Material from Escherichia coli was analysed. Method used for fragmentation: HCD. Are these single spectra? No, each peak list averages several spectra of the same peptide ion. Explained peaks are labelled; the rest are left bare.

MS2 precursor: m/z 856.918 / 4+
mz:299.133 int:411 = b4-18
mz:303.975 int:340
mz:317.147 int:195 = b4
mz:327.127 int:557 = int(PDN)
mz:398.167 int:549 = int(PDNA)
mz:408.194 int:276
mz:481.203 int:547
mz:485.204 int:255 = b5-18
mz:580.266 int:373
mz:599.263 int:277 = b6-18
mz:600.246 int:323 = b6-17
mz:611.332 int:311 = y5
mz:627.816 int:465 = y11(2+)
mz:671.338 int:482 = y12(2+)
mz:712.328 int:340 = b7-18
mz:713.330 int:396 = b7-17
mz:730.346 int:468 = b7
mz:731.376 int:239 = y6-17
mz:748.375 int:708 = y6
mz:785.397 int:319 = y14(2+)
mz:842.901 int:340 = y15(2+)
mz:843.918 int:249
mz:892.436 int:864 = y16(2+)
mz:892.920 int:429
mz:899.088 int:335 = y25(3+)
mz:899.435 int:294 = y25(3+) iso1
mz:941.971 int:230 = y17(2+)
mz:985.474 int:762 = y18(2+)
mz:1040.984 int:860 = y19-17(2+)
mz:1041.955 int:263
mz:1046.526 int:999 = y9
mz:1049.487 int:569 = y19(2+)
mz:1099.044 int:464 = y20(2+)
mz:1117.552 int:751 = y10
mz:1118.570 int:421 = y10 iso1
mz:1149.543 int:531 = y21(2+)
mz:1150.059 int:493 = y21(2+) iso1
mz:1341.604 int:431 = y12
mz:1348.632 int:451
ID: SGATWNIPDNATVQSVVDDLSHAGQIHFTSTR (0.99)
Monoisotopic mass: 3423.6444 Da
Intensity explained: 83%
Backbone bonds with an ion: 16 of 31
Organism: Escherichia coli